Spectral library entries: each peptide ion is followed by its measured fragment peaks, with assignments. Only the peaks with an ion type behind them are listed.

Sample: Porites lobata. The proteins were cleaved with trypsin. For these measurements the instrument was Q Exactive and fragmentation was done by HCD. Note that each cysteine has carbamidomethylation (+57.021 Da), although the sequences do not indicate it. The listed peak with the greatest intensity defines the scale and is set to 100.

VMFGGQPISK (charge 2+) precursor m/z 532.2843
84.04; 14.11 Imm-Q-NH3
84.08; 12.74 Imm-K-NH3
86.10; 100.00 Imm-L/I
101.07; 7.39 Imm-Q
104.05; 10.53 Imm-M
120.08; 40.89 Imm-F
129.10; 24.77 y1-H2O
130.09; 9.34 y1-NH3
147.11; 19.59 y1
203.12; 54.00 a2
231.12; 18.91 b2
234.14; 11.74 y2
444.28; 18.96 y4
686.38; 16.72 y7
833.45; 23.96 y8
Est. probability: 98%

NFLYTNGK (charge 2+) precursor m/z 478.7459
84.08; 10.39 Imm-K-NH3
86.10; 41.04 Imm-L/I
87.06; 9.08 a1
120.08; 60.55 Imm-F
129.10; 12.41 y1-H2O
130.09; 4.44 y1-NH3
136.08; 15.54 Imm-Y
147.11; 8.93 y1
204.13; 10.49 y2
234.12; 100.00 a2
245.09; 6.99 b2-NH3
249.16; 5.82 int(LY-CO)
262.12; 25.24 b2
265.12; 3.04 int(YT)
273.12; 2.79 int(TNG)
277.15; 3.84 int(LY)
301.15; 7.97 y3-NH3
318.18; 13.71 y3
358.18; 3.83 b3-NH3
375.20; 13.94 b3
401.21; 1.77 y4-H2O
402.20; 7.59 y4-NH3
419.22; 24.90 y4
564.28; 4.41 y5-H2O
582.29; 40.58 y5
678.35; 1.77 y6-NH3
695.37; 30.47 y6
Est. probability: 99%

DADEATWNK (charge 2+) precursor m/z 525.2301
74.06; 13.62 Imm-T
84.04; 23.81 Imm-E-H2O
84.08; 28.20 Imm-K-NH3
87.06; 13.26 Imm-N
88.04; 26.97 a1
102.06; 20.66 Imm-E
129.10; 44.86 y1-H2O
130.09; 16.99 y1-NH3
147.11; 44.62 y1
159.08; 100.00 a2
187.07; 46.38 b2
261.16; 26.71 y2
302.10; 22.31 b3
447.23; 14.13 y3
548.28; 19.18 y4
619.32; 18.60 y5
863.39; 16.85 y7
Est. probability: 99%

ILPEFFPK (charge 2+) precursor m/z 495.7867
70.07; 35.50 Imm-P
84.05; 2.16 Imm-E-H2O
84.08; 3.21 Imm-K-NH3
86.10; 100.00 Imm-L/I
102.06; 2.37 Imm-E
120.08; 16.19 Imm-F
129.10; 5.37 y1-H2O
130.09; 2.10 y1-NH3
147.11; 5.77 y1
199.11; 5.03 int(PE-CO)
199.18; 47.68 a2
226.15; 3.45 y2-H2O
227.10; 9.09 int(PE)
227.18; 13.21 b2
244.17; 14.07 y2
374.17; 10.33 int(PEF)
382.70; 37.33 y6++
391.23; 4.57 y3
521.24; 6.12 int(PEFF)
538.30; 7.24 y4
667.34; 4.12 y5
764.40; 17.55 y6
Est. probability: 99%